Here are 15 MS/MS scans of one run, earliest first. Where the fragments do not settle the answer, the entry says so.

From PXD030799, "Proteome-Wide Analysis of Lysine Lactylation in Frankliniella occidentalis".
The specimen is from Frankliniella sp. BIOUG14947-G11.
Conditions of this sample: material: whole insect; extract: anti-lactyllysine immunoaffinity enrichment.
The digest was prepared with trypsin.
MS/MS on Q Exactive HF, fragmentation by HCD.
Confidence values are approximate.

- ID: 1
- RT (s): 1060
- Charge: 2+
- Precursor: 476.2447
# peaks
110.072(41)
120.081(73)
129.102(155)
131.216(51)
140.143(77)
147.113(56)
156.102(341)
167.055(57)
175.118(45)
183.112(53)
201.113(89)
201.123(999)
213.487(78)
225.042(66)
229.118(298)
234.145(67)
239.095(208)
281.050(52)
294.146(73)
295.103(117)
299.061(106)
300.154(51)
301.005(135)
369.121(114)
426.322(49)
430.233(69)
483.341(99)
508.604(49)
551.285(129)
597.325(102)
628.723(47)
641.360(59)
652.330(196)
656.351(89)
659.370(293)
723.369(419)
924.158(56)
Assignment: DIATGK[Lactyl]M[Oxidation]K (good)
Elemental formula: C39H70N10O15S | Monoisotopic mass: 950.4743 Da | Precursor error: +0.6 ppm | Intensity explained: 53% | Bond coverage: 5 of 7 | Measured neutral mass: 950.475 Da
Peak identities:
- y1-18, 129.102
- y1, 147.113
- a2, 201.123
- b2, 229.118
- y2, 294.146
- b3, 300.154
- y4, 551.285
- y5, 652.330
- y6-64, 659.370
- y6, 723.369

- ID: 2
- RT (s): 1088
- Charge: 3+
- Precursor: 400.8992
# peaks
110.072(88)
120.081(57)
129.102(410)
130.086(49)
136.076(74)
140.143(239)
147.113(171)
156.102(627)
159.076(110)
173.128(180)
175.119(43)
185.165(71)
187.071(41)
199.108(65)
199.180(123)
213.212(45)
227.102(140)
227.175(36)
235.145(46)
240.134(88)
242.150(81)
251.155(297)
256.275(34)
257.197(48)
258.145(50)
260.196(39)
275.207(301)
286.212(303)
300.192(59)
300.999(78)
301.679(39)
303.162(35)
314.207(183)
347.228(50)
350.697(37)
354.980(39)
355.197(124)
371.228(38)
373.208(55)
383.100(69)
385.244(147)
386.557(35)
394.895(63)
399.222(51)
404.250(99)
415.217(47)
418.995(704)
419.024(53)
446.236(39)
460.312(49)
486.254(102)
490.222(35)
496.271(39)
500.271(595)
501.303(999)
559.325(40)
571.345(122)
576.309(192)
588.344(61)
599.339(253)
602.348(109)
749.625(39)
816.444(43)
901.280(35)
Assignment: K[Lactyl]LADVTPEKK (fair)
Measured neutral mass: 1199.676 Da
Peak identities:
- y1-18, 129.102
- y1-17, 130.086
- y1, 147.113
- internal AD-28, 159.076
- a1, 173.128
- internal AD, 187.071
- internal TP, 199.108
- internal PE, 227.102
- internal EK-18, 240.134
- y4-18^2+, 242.150
- y4^2+, 251.155
- y2-18, 257.197
- internal EK, 258.145
- y2, 275.207
- a2, 286.212
- y5^2+, 301.679
- b2, 314.207
- b6^2+, 350.697
- internal PEK, 355.197
- b3, 385.244
- precursor-18^3+, 394.895
- b7^2+, 399.222
- y3, 404.250
- b4, 500.271
- y4, 501.303
- a5, 571.345
- b5, 599.339
- y5, 602.348
- y7, 816.444

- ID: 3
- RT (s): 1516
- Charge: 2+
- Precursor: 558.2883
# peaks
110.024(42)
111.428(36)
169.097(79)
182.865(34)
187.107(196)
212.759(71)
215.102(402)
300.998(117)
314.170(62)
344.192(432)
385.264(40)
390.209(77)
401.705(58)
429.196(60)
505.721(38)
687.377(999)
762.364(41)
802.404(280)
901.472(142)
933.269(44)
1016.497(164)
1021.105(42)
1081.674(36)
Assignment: VDVDPK[Lactyl]SQR (good)
Elemental formula: C46H78N14O18 | Monoisotopic mass: 1114.5619 Da | Precursor error: +0.2 ppm | Intensity explained: 82% | Bond coverage: 5 of 8 | Measured neutral mass: 1114.562 Da
Peak identities:
- a2, 187.107
- b2, 215.102
- b3, 314.170
- y5^2+, 344.192
- y3, 390.209
- y6^2+, 401.705
- b4, 429.196
- y5, 687.377
- y6, 802.404
- y7, 901.472
- y8, 1016.497

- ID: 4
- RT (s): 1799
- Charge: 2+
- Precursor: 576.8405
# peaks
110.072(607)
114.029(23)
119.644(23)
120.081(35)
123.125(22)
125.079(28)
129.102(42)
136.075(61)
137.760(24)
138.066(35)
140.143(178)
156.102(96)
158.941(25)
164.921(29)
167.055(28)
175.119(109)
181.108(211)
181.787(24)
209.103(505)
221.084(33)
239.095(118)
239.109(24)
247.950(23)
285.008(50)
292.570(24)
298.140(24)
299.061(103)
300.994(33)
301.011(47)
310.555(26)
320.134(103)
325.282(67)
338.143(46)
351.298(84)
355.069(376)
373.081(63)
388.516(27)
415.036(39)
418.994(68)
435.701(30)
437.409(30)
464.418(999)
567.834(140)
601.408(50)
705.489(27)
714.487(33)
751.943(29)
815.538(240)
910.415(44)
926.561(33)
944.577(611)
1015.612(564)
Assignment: HAETIK[Lactyl]ILR (good)
Elemental formula: C51H89N15O15 | Monoisotopic mass: 1151.6663 Da | Precursor error: +0.2 ppm | Intensity explained: 52% | Bond coverage: 6 of 8 | Measured neutral mass: 1151.666 Da
Peak identities:
- Imm-H, 110.072
- y1, 175.119
- a2, 181.108
- b2, 209.103
- b3-18, 320.134
- b3, 338.143
- precursor-18^2+, 567.834
- y4, 601.408
- y5, 714.487
- y6, 815.538
- y7-18, 926.561
- y7, 944.577
- y8, 1015.612

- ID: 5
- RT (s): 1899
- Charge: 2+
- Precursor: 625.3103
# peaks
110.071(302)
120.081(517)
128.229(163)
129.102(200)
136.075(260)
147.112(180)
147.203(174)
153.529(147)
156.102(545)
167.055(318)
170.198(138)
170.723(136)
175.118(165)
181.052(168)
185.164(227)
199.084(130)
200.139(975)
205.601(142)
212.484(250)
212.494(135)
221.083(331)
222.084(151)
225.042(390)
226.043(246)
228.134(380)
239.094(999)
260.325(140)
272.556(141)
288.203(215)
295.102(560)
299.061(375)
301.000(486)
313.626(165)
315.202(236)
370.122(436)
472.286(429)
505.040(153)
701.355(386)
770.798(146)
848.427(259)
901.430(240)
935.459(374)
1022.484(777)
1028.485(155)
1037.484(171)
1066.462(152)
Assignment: NISSFGGDPK[Lactyl]R (good)
Elemental formula: C53H84N16O19 | Monoisotopic mass: 1248.6099 Da | Precursor error: -3.1 ppm | Intensity explained: 31% | Bond coverage: 6 of 10 | Measured neutral mass: 1248.606 Da
Peak identities:
- Imm-F, 120.081
- y1, 175.118
- a2, 200.139
- b2, 228.134
- y3, 472.286
- y6, 701.355
- y7, 848.427
- y8, 935.459
- y9, 1022.484

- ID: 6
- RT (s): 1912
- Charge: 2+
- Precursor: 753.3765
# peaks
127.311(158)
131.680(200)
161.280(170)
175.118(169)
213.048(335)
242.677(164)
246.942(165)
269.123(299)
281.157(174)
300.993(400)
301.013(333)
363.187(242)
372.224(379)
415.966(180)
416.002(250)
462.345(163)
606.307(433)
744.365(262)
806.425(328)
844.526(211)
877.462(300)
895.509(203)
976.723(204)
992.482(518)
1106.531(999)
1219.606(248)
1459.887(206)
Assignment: AGSALNDAK[Lactyl]TAATDK (good)
Elemental formula: C61H104N18O26 | Monoisotopic mass: 1504.7369 Da | Precursor error: +1.0 ppm | Intensity explained: 47% | Bond coverage: 7 of 14 | Protein match: Protein DR_1172 (LOC113208825, A0A9C6XBT0) | Measured neutral mass: 1504.738 Da
Peak identities:
- b4-18, 269.123
- y3, 363.187
- y6, 606.307
- precursor-18^2+, 744.365
- y7, 806.425
- y8, 877.462
- y9, 992.482
- y10, 1106.531
- y11, 1219.606

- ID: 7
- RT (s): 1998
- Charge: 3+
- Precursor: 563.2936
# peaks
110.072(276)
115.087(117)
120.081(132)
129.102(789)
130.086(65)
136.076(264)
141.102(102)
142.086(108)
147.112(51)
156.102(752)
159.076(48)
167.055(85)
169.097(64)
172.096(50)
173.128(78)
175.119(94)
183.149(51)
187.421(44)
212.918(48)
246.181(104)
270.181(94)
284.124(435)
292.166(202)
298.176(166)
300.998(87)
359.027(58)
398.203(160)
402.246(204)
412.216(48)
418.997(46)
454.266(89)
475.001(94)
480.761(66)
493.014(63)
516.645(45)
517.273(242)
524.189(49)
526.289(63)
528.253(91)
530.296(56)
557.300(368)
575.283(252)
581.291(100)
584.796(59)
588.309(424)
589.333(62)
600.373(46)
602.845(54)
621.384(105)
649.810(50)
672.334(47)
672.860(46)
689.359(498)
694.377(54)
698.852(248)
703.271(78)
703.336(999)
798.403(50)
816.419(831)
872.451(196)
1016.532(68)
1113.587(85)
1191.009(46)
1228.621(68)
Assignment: YKPADPK[Lactyl]LDADNIR (good)
Elemental formula: C74H118N20O25 | Monoisotopic mass: 1686.8577 Da | Precursor error: +0.8 ppm | Intensity explained: 55% | Bond coverage: 10 of 13 | Protein match: Protein disulfide-isomerase (LOC113202737, A0A6J1RV84) | Measured neutral mass: 1686.859 Da
Peak identities:
- Imm-Y, 136.076
- internal PA-28, 141.102
- internal PA, 169.097
- y1, 175.119
- internal PK[Lactyl]-28, 270.181
- internal PAD, 284.124
- b2, 292.166
- internal PK[Lactyl], 298.176
- y3, 402.246
- internal KPAD, 412.216
- y4, 517.273
- internal DPK[Lactyl]L, 526.289
- y9^2+, 557.300
- b5, 575.283
- internal PADPK[Lactyl], 581.291
- y5, 588.309
- b6, 672.334
- internal PADPK[Lactyl]L, 694.377
- y12^2+, 698.852
- y6, 703.336
- y7-18, 798.403
- y7, 816.419
- b7, 872.451
- y8, 1016.532
- y9, 1113.587
- y10, 1228.621

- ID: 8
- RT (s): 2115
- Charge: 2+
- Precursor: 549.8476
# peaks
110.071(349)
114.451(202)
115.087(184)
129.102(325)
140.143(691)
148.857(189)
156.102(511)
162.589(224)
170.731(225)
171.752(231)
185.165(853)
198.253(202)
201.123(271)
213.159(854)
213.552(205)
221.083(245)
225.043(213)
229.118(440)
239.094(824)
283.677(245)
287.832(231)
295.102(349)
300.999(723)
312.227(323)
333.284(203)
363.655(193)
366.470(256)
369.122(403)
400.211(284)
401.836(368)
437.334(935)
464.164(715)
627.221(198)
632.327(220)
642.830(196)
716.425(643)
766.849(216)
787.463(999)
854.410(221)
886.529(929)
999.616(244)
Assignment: VLVAAAK[Lactyl]NIK (speculative); else VLVAAAKNIK[Lactyl] (speculative)
Measured neutral mass: 1097.681 Da
Peak identities, assuming the first:
- y1-18, 129.102
- a2, 185.165
- b2, 213.159
- b3, 312.227
- y6, 716.425
- y7, 787.463
- y8, 886.529
- y9, 999.616

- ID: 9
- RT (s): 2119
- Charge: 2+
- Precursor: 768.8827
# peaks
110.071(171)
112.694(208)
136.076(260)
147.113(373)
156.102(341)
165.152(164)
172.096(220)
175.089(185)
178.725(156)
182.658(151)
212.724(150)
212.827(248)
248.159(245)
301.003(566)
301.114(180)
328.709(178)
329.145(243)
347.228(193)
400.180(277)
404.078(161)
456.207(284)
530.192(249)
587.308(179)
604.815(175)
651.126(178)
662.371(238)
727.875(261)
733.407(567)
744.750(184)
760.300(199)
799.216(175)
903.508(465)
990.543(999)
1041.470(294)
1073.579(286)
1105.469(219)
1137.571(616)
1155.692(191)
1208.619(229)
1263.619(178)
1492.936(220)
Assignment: VDNAM[Oxidation]SGLADK[Lactyl]VTK (good)
Elemental formula: C63H109N17O25S | Monoisotopic mass: 1535.7501 Da | Precursor error: +0.5 ppm | Intensity explained: 48% | Bond coverage: 9 of 13 | Protein match: Receptor expression-enhancing protein (LOC113202657, A0A6J1S1V0) | Measured neutral mass: 1535.751 Da
Peak identities:
- y1, 147.113
- y2, 248.159
- internal DNA, 301.114
- b3, 329.145
- y3, 347.228
- b4, 400.180
- b5-17, 530.192
- y11^2+, 604.815
- y5, 662.371
- y6, 733.407
- y8, 903.508
- y9, 990.543
- y10-64, 1073.579
- y10, 1137.571
- y11, 1208.619

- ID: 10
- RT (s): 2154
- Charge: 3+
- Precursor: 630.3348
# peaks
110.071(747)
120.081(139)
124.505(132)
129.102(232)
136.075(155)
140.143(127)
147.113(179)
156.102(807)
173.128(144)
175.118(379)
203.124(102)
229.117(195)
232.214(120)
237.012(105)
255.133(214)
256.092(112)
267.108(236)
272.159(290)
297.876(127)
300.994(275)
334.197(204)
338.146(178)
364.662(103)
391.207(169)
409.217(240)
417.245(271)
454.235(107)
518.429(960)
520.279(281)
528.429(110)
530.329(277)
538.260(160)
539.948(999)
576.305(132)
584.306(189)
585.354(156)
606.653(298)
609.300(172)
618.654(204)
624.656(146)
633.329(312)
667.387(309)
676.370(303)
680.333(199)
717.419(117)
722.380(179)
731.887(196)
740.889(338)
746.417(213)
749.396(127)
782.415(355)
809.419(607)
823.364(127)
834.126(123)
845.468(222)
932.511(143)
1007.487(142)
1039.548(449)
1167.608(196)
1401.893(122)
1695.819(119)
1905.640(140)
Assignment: AK[Lactyl]HEAIQGSIDHIIER (good)
Elemental formula: C81H133N25O27 | Monoisotopic mass: 1887.9803 Da | Precursor error: +1.2 ppm | Intensity explained: 58% | Bond coverage: 13 of 15 | Measured neutral mass: 1887.983 Da
Peak identities:
- Imm-H, 110.071
- y1, 175.118
- internal ID, 229.117
- b2-17, 255.133
- internal HE, 267.108
- b2, 272.159
- y5^2+, 334.197
- internal HEA, 338.146
- b3-18, 391.207
- b3, 409.217
- y3, 417.245
- b8^2+, 454.235
- y9^2+, 520.279
- y4, 530.329
- b4, 538.260
- y14^3+, 539.948
- y10^2+, 584.306
- y15^3+, 606.653
- b5, 609.300
- precursor-17^3+, 624.656
- y5, 667.387
- y12^2+, 676.370
- b12^2+, 680.333
- b6, 722.380
- y13-18^2+, 731.887
- y13^2+, 740.889
- y6, 782.415
- y14^2+, 809.419
- y9, 1039.548
- y10, 1167.608

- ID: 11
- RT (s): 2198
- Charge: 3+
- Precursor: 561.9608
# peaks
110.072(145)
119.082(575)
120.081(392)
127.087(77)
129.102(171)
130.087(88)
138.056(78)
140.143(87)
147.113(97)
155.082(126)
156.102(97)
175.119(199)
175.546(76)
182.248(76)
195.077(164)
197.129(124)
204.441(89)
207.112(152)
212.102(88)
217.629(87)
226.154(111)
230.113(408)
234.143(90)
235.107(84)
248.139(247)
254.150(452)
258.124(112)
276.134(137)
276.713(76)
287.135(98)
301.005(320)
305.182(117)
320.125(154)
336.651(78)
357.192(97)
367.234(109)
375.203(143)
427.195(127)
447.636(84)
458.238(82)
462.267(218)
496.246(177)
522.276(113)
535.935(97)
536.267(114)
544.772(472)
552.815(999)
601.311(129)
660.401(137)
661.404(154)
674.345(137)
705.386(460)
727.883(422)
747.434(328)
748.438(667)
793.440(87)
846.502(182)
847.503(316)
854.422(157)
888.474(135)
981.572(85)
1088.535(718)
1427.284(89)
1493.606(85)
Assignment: TQGPVLPHFK[Lactyl]SDASK (good)
Elemental formula: C75H118N20O24 | Monoisotopic mass: 1682.8628 Da | Precursor error: -1.3 ppm | Intensity explained: 34% | Bond coverage: 9 of 14 | Measured neutral mass: 1682.861 Da
Peak identities:
- Imm-H, 110.072
- Imm-F, 120.081
- y1-18, 129.102
- y1-17, 130.087
- y1, 147.113
- b2-18, 212.102
- b2, 230.113
- y2, 234.143
- internal GPV, 254.150
- b3, 287.135
- y3, 305.182
- internal GPVL, 367.234
- y8^2+, 496.246
- y9^2+, 544.772
- y10^2+, 601.311
- y13^2+, 727.883
- y7, 854.422
- y9, 1088.535

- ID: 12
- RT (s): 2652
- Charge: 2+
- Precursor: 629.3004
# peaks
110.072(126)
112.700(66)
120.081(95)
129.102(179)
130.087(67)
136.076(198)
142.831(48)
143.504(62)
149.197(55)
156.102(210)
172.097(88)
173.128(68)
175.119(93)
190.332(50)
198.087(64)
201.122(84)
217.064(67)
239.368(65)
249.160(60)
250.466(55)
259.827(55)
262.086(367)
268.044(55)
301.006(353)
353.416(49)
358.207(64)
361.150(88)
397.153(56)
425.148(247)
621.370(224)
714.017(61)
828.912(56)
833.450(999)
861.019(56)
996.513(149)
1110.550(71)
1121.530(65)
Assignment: M[Oxidation]NYPDFK[Carboxymethyl]LR (fair)
Measured neutral mass: 1256.586 Da
Peak identities:
- Imm-F, 120.081
- Imm-Y, 136.076
- y1, 175.119
- b2-64, 198.087
- b2, 262.086
- b3-64, 361.150
- a3, 397.153
- b3, 425.148
- y4, 621.370
- y6, 833.450
- y7, 996.513
- y8, 1110.550

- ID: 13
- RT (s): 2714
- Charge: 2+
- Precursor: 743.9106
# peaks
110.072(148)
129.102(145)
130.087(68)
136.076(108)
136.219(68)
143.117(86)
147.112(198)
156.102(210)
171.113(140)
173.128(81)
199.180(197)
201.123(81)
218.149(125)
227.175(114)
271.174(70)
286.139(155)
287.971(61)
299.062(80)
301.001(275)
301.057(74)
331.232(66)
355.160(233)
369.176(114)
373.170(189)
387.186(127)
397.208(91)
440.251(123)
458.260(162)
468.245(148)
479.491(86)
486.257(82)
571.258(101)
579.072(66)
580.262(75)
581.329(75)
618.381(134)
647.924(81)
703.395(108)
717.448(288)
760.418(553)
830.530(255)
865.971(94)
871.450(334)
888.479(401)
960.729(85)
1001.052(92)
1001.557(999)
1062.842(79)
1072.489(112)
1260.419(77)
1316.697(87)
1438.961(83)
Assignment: VADSIIQGGK[Lactyl]DLAK (good)
Elemental formula: C64H111N17O23 | Monoisotopic mass: 1485.8039 Da | Precursor error: +1.9 ppm | Intensity explained: 60% | Bond coverage: 10 of 13 | Protein match: Uncharacterized protein LOC113217913 (LOC113217913, A0A6J1TKE5) | Measured neutral mass: 1485.807 Da
Peak identities:
- y1-18, 129.102
- y1-17, 130.087
- a2, 143.117
- y1, 147.112
- b2, 171.113
- internal II-28, 199.180
- y2-17, 201.123
- y2, 218.149
- internal II, 227.175
- b3, 286.139
- y3, 331.232
- b4-18, 355.160
- b4, 373.170
- internal ADSI, 387.186
- a5, 458.260
- b5-18, 468.245
- b5, 486.257
- b6-18, 581.329
- y6, 703.395
- y7, 760.418
- y8-17, 871.450
- y8, 888.479
- y9, 1001.557
- y12, 1316.697

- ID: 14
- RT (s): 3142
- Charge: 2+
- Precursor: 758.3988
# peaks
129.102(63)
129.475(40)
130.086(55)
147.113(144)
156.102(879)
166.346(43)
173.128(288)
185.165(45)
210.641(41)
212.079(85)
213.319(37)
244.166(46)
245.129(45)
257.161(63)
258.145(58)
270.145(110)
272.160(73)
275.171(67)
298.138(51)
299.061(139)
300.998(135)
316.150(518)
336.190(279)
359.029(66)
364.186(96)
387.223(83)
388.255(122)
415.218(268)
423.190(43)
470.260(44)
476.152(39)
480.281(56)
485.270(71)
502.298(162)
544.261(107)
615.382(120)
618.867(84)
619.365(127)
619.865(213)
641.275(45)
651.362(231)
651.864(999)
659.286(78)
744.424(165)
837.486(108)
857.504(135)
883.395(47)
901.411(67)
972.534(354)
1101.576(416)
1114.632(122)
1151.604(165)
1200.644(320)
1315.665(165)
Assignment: K[Lactyl]DVEDLELNLQK (good)
Elemental formula: C65H110N16O25 | Monoisotopic mass: 1514.7828 Da | Precursor error: +0.2 ppm | Intensity explained: 48% | Bond coverage: 11 of 11 | Measured neutral mass: 1514.783 Da
Peak identities:
- y1-18, 129.102
- y1-17, 130.086
- y1, 147.113
- a1, 173.128
- y2-18, 257.161
- y2-17, 258.145
- y2, 275.171
- b2-18, 298.138
- b2, 316.150
- a3, 387.223
- y3, 388.255
- b3, 415.218
- internal LELN, 470.260
- y4-17, 485.270
- y4, 502.298
- b4, 544.261
- y5, 615.382
- b5-18, 641.275
- b5, 659.286
- y6, 744.424
- y7, 857.504
- b7-18, 883.395
- b7, 901.411
- y8, 972.534
- y9, 1101.576
- y10, 1200.644
- y11, 1315.665

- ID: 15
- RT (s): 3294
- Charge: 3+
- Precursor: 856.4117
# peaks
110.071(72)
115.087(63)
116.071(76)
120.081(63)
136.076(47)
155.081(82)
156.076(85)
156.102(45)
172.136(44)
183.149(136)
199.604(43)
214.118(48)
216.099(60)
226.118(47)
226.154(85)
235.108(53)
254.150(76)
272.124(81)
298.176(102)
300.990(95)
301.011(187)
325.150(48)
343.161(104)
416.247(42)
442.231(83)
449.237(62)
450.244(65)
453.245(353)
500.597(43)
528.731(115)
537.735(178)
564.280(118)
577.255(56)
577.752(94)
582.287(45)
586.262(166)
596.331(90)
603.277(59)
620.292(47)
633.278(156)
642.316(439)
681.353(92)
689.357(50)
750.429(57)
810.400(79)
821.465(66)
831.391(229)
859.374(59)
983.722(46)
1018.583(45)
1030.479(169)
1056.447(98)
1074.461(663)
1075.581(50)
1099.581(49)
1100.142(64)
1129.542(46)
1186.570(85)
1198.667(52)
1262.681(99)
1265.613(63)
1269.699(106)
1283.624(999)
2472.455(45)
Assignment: SFFHNPETNPLPGVGYEVEPK[Lactyl]H (good)
Elemental formula: C118H167N29O36 | Monoisotopic mass: 2566.2129 Da | Precursor error: +0.2 ppm | Intensity explained: 66% | Bond coverage: 14 of 21 | Protein match: Cytochrome c oxidase subunit (LOC113202241, A0A6J1RUY0) | Measured neutral mass: 2566.213 Da
Peak identities:
- Imm-H, 110.071
- Imm-F, 120.081
- Imm-Y, 136.076
- internal PG, 155.081
- y1, 156.076
- internal GVG, 214.118
- internal TN, 216.099
- b2, 235.108
- internal PGV, 254.150
- internal PK[Lactyl], 298.176
- y3, 453.245
- b9-18^2+, 528.731
- b9^2+, 537.735
- y4-18, 564.280
- b10-18^2+, 577.255
- b10-17^2+, 577.752
- y4, 582.287
- b10^2+, 586.262
- internal PGVGYE, 603.277
- b5, 633.278
- y11^2+, 642.316
- y5, 681.353
- y6, 810.400
- b7, 859.374
- y8, 1030.479
- b9-18, 1056.447
- b9, 1074.461
- y9, 1129.542
- y10, 1186.570
- y11-18, 1265.613
- y11, 1283.624